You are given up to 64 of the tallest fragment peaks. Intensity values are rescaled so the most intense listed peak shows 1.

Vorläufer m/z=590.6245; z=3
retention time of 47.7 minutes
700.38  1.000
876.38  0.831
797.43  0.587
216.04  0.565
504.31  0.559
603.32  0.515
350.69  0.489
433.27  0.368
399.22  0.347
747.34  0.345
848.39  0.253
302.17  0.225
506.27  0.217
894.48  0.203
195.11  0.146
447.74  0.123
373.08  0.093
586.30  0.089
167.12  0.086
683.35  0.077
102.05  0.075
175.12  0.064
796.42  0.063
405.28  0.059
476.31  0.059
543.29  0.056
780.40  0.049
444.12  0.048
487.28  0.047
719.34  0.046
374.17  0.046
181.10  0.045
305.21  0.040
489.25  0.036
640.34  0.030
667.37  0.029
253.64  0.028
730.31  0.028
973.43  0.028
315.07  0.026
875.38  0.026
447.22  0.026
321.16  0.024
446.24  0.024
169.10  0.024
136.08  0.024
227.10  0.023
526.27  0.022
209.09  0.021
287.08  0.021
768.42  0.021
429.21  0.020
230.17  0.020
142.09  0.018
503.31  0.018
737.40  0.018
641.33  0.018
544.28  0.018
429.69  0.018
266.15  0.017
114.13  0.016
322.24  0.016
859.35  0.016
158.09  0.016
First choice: [TMTpro]-QAY[Phospho]EPPPPPAYR, probability 99%
Formula: C73[13C]7H118N17[15N]2O24P
Precursor error: +0.4 ppm
Share of listed intensity explained: 94%
From protein: Thyroid receptor-interacting protein 6 (TRIP6, Q15654)
Residues: 121-132
Marked peaks:
700.38  1.000 y6
876.38  0.831 b4
797.43  0.587 y7
216.04  0.565 Imm-Y(ph)
504.31  0.559 b2
603.32  0.515 y5
350.69  0.489 y6++
433.27  0.368 b1
399.22  0.347 y7++
747.34  0.345 b3
848.39  0.253 a4
302.17  0.225 y5++
506.27  0.217 y4
894.48  0.203 y8
195.11  0.146 internal PP
447.74  0.123 y8++
373.08  0.093 internal Y[Phospho]E
586.30  0.089 y5-NH3
167.12  0.086 internal PP-CO
683.35  0.077 y6-NH3
102.05  0.075 Imm-E
175.12  0.064 y1
796.42  0.063 none
405.28  0.059 a1
476.31  0.059 a2
543.29  0.056 none
780.40  0.049 y7-NH3
444.12  0.048 internal AY[Phospho]E
487.28  0.047 b2-NH3
719.34  0.046 a3
374.17  0.046 none
181.10  0.045 none
305.21  0.040 cleaved tag
489.25  0.036 y4-NH3
640.34  0.030 none
667.37  0.029 none
253.64  0.028 y4++
730.31  0.028 b3-NH3
973.43  0.028 b5
315.07  0.026 internal AY[Phospho]
875.38  0.026 none
447.22  0.026 none
321.16  0.024 y2-NH3
446.24  0.024 none
169.10  0.024 internal PA
136.08  0.024 Imm-Y
227.10  0.023 internal EP
526.27  0.022 internal PPPAY
209.09  0.021 internal EP-H2O
287.08  0.021 internal AY[Phospho]-CO
768.42  0.021 none
429.21  0.020 internal PPAY
230.17  0.020 none
142.09  0.018 none
503.31  0.018 none
737.40  0.018 none
641.33  0.018 none
544.28  0.018 none
429.69  0.018 none
266.15  0.017 internal PPA
114.13  0.016 none
322.24  0.016 none
859.35  0.016 b4-NH3
158.09  0.016 y1-NH3

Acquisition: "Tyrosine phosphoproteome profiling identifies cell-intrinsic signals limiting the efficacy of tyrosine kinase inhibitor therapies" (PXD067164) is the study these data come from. Organism of origin: Homo sapiens. Conditions of this sample: material: cultured cancer cells; medium: RPMI-1640 with 10% FBS; extract: phosphotyrosine peptide immunoprecipitation then Fe-NTA enrichment. Digest: trypsin. Fragment spectra were generated by HCD and measured on Orbitrap Exploris 480.